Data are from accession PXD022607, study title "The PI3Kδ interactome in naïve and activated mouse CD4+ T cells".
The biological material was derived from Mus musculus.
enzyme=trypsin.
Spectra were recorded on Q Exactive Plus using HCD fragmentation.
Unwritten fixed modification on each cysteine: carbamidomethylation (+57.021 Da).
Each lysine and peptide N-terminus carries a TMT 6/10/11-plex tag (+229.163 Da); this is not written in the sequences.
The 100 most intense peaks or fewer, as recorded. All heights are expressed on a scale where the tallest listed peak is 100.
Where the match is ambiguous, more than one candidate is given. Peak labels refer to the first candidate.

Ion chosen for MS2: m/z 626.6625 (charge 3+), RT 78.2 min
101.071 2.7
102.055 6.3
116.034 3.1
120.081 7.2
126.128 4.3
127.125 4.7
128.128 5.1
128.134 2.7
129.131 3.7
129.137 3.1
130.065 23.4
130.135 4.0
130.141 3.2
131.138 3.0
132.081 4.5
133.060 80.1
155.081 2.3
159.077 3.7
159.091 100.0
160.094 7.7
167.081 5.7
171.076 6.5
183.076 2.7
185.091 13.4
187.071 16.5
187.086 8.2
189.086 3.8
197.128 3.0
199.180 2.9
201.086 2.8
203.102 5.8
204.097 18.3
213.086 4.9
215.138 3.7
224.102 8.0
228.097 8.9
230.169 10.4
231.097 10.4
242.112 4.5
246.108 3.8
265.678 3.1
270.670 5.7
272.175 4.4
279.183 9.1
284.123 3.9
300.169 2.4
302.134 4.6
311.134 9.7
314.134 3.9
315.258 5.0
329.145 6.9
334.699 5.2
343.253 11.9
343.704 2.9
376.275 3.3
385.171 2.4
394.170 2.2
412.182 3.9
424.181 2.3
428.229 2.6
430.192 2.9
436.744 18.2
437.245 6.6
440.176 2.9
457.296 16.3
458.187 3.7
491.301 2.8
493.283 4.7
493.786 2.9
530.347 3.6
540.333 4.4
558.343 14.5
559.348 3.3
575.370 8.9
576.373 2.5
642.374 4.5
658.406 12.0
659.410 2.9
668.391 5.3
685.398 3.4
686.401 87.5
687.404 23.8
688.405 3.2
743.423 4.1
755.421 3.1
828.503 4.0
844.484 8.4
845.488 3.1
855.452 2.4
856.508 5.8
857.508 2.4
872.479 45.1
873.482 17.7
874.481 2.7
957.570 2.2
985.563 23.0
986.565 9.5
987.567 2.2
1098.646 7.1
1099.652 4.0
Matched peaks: y1 +N (133.060); y2 +A (204.097); b1 +I (343.253); b2 +N (457.296); b3 +T (558.343); b4 +Q (686.401); b5 +W (872.479); b6 +L (985.563); b7 +L (1098.646); y1-NH3 (116.034); y2-NH3 (187.071); b3-H2O (540.333); b4-H2O (668.391); b5-NH3 (855.452); a1 (315.258); a3 (530.347); a4 (658.406); a5 (844.484); a6 (957.570); int(GT) (159.077); int(TS-H2O) (171.076); int(EA-H2O) (183.076); int(TT-H2O) (185.091); int(TS) (189.086); int(LT-H2O) (197.128); int(EA) (201.086); int(TT) (203.102); int(TE-H2O) (213.086); int(LT) (215.138); int(TSG-H2O) (228.097); int(TE) (231.097); int(TSG) (246.108); int(WL-CO) (272.175); int(TEA-H2O) (284.123); int(WL) (300.169); int(TEA) (302.134); int(QWL) (428.229); imm Q (101.071); imm E (102.055); imm W (159.091); intact tag (230.169); tag reporter (126.128); tag reporter (127.125); tag reporter (128.128); tag reporter (128.134); tag reporter (129.131); tag reporter (129.137); tag reporter (130.135); tag reporter (130.141); tag reporter (131.138); imm W 13C (160.094); b3 13C (559.348); a4 13C (659.410); b4 13C (687.404); b4 13C2 (688.405); a5 13C (845.488); b5 13C (873.482); b5 13C2 (874.481); b6 13C (986.565); b6 13C2 (987.567); b7 13C (1099.652)
ID: INTQWLLTSGTTEAN
Posterior probability: 0.99
Chemical formula: C79[13C]4H133N20[15N]O28
Precursor mass error: -4.1 ppm
Share of listed intensity explained: 77%
Cleavages seen: 9 of 14
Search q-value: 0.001
Organism: Streptomyces avidinii
Measured neutral mass: 1876.966 Da
Order not shown by the fragments: T8-E13